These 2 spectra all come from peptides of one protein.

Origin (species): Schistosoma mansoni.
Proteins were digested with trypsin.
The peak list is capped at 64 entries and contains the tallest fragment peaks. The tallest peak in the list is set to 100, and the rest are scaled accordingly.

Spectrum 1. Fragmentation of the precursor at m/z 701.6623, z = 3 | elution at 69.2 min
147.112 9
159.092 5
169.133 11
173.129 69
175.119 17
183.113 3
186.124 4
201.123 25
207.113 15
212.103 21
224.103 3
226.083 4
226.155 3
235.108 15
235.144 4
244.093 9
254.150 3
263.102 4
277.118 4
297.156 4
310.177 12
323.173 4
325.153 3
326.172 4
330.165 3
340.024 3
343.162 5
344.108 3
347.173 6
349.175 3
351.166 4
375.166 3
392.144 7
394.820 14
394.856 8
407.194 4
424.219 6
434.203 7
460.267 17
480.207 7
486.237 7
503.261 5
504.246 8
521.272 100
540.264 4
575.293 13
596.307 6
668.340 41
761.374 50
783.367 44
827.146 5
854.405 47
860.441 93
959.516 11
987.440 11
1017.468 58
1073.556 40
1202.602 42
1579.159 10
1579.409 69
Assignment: NGPVEVDFEVYADFPNYK - near certain
Ions assigned:
ion	m/z
y1	147.11
y2	310.18
y3	424.22
y4	521.27
y5	668.34
y6	783.37
y7	854.41
y8	1017.47
b6	596.31
b9	987.44
y3-NH3	407.19
y4-H2O	503.26
y4-NH3	504.25
b4-NH3	351.17
b5-NH3	480.21
internal GPV	254.15
internal PVE	326.17
internal PNY	375.17
internal DFE	392.14
internal PVEVD	540.26
Probably co-isolated: TVENVVWDWVR (2+, m/z 701.86): y1 175.12, b2 201.12, b3 330.17, y3 460.27, y4 575.29, y5 761.37, y6 860.44, y7 959.52, y8 1073.56, y9 1202.60

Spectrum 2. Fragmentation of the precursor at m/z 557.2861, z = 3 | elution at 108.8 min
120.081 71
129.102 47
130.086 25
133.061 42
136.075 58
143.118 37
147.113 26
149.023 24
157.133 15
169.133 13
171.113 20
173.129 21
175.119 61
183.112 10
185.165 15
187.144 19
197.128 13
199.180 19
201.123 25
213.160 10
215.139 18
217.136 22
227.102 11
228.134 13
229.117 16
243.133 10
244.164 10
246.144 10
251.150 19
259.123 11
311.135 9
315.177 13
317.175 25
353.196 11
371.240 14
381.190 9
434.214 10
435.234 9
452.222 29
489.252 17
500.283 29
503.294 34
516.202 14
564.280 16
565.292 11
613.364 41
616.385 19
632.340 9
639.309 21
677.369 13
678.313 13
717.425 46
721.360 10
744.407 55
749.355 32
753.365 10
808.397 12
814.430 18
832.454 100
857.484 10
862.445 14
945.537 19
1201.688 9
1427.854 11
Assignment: IHSNPEAIMLELM[Oxidation]R - near certain
Ions assigned:
ion	m/z
y1	175.12
y3	435.23
y4	564.28
y5	677.37
y6	808.40
b2	251.15
b4	452.22
b6	678.31
b7	749.36
b8	862.45
y3-CH4SO	371.24
y4-CH4SO	500.28
y5-CH4SO	613.36
y6-CH4SO	744.41
y7-CH4SO	857.48
b4-H2O	434.21
a7	721.36

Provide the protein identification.
Cathepsin B-like cysteine proteinase (cb2, Q95PM1).

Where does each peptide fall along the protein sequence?
IHSNPEAIMLELMR (245-258), NGPVEVDFEVYADFPNYK (259-276).

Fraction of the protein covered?
32 of 347 residues (9%).